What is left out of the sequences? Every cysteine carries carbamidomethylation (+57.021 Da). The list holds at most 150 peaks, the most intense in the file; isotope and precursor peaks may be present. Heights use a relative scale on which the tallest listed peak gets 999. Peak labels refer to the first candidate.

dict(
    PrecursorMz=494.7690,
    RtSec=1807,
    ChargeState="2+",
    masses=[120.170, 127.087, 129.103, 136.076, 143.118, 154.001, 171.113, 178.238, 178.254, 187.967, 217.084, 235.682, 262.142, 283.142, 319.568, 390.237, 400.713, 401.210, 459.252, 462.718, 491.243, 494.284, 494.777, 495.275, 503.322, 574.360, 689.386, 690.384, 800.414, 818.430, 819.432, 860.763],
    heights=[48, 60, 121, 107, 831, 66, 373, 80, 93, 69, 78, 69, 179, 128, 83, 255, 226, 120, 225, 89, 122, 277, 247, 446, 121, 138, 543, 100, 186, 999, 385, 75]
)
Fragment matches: 129.10 = y1-18 | 143.12 = a2 | 171.11 = b2 | 262.14 = y2 | 390.24 = y3 | 400.71 = y7-18(2+) | 459.25 = y8(2+) | 503.32 = y4 | 574.36 = y5 | 689.39 = y6 | 690.38 = y6+i | 800.41 = y7-18 | 818.43 = y7 | 819.43 = y7+i
Putative IDs:
  AVEDAIKDK (prob. 99%)
Elemental formula: C42H73N11O16
Mass error: -0.2 ppm
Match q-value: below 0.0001
Source protein: Probable ornithine aminotransferase, mitochondrial (oatr-1, Q18040)
Neutral mass: 987.523 Da
Order taken from the database: D8-K9

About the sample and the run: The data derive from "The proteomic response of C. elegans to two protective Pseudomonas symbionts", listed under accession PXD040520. Sample origin: Caenorhabditis elegans. Sample conditions: material: whole body; genotype: wild type; treatment: Escherichia coli OP50 (control); time: 12 h post L4 (young adult); medium: peptone-free medium plates. Enzymatic digestion was performed using trypsin. MS2 spectra: HCD, acquired on Orbitrap Fusion Lumos.